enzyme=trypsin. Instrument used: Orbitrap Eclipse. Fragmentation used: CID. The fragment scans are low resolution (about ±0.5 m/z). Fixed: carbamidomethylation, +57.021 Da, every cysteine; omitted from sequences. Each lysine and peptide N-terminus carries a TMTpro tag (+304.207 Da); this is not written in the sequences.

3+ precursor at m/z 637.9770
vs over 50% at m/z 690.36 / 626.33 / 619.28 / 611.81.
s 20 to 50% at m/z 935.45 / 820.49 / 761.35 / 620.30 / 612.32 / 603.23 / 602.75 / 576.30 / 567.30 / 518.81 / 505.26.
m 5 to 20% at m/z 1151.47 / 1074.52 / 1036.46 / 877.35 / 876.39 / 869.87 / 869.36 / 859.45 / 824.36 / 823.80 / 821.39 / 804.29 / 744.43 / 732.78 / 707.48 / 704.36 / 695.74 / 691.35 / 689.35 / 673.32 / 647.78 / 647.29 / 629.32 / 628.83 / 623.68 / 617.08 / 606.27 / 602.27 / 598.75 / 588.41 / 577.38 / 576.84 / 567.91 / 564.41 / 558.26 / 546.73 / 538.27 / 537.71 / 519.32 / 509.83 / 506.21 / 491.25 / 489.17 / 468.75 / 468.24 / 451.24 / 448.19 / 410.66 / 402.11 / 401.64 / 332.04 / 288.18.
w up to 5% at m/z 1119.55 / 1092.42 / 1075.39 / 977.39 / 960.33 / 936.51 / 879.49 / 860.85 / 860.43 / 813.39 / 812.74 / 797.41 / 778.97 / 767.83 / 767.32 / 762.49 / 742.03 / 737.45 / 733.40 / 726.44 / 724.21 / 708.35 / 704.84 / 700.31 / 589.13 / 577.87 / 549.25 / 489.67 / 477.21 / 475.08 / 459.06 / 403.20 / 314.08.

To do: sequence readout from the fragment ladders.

Neutral precursor mass: 1910.909 Da, from m/z 637.9770 at charge 3+.

y-ion ladder, read starting at the C-terminus, from H2O plus a proton (19.018):
y2 288.18: +269.16 = tentatively L/I + R, order unknown
y3 448.19: +160.01 = C(+57.02)
y4 505.26: +57.07 = G
y5 619.28: +114.02 = N
y6 690.36: +71.08 = A
y7 761.35: +70.99 = A
y8 876.39: +115.04 = D
y9 977.39: +101.00 = T
y10 1092.42: +115.03 = D
Whole peptide (MH+) minus the last y ion: 819.50 = a stretch that the mass alone does not identify

b series from the N-terminal end, starting value H+ (1.007):
b1 491.25: +490.24 = W with the terminal +304.21
b2 606.27: +115.02 = D
b3 707.48: +101.21 = T
b4 820.49: +113.01 = L/I
b5 935.45: +114.96 = D
b6 1036.46: +101.01 = T
b7 1151.47: +115.01 = D

So far the sequence reads WDTLDTDAANGC<269.16>, with masses in place of the unread parts. Each L may be isoleucine.

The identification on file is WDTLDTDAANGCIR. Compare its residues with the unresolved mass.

269.16: IR, 269.185 by calculation
The whole peptide comes to 1910.912 Da, against 1910.909 measured.

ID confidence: 0.99
Peak identities: [(288.18, "y2"), (448.19, "y3"), (505.26, "y4"), (619.28, "y5"), (690.36, "y6"), (761.35, "y7"), (876.39, "y8"), (977.39, "y9"), (489.17, "y9^2"), (1092.42, "y10"), (546.73, "y10^2"), (603.23, "y11^2"), (491.25, "b1"), (606.27, "b2"), (707.48, "b3"), (820.49, "b4"), (935.45, "b5"), (1036.46, "b6"), (1151.47, "b7"), (576.30, "b7^2"), (611.81, "b8^2"), (647.29, "b9^2"), (704.36, "b10^2"), (732.78, "b11^2"), (869.36, "b13^2"), (602.27, "y5-17"), (673.32, "y6-17"), (537.71, "y10-18^2"), (689.35, "b3-18"), (567.30, "b7-18^2"), (506.21, "y4+i"), (691.35, "y6+i"), (708.35, "b3+i"), (762.49, "y7+i"), (821.39, "b4+i"), (877.35, "y8+i"), (936.51, "b5+i")]